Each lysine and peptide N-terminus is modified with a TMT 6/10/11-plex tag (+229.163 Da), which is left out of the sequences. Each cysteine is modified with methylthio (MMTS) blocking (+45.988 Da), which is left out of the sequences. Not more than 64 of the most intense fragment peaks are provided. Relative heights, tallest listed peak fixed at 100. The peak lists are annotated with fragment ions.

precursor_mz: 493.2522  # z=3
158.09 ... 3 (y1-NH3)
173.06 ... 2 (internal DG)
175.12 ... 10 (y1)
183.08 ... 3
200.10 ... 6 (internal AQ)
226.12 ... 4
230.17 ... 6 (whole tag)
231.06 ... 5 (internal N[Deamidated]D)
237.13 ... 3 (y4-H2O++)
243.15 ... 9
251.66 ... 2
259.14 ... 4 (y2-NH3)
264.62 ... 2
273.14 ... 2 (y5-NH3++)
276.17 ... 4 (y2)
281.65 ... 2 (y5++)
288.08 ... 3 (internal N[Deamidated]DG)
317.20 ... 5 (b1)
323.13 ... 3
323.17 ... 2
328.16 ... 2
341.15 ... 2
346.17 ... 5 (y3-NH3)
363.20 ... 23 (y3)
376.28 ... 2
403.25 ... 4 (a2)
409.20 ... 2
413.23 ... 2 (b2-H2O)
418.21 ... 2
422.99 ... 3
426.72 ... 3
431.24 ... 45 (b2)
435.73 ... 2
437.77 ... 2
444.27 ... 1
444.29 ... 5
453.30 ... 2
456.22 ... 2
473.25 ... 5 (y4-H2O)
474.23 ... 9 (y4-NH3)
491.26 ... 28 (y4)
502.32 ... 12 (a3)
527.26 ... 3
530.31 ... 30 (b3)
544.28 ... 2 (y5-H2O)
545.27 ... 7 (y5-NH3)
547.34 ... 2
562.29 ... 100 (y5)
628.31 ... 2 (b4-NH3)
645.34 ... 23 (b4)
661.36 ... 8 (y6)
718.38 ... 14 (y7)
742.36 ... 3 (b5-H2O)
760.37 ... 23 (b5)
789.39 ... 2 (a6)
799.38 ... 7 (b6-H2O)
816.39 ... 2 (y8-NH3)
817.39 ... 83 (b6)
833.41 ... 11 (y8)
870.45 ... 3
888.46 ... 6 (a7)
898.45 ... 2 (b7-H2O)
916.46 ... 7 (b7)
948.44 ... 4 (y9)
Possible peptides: {"SNVN[Deamidated]DGVAQSTR": 0.99}
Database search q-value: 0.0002
Source protein: Triosephosphate isomerase (Tpi1, P17751)
Protein positions: 195-206
Neutral mass: 1476.735 Da
Residues whose order the peaks leave open: none

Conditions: The biological material was derived from Mus musculus. Recorded for this sample: strain: C57BL/6J; material: quadriceps muscle; extract: TiO2 phosphopeptide enrichment (acetyl-lysine flow-through); sex: female; mixed groups: young, aged, aged + Corylin, pooled reference. Cleavage enzyme: trypsin. What were the spectra measured on? Orbitrap Fusion Lumos.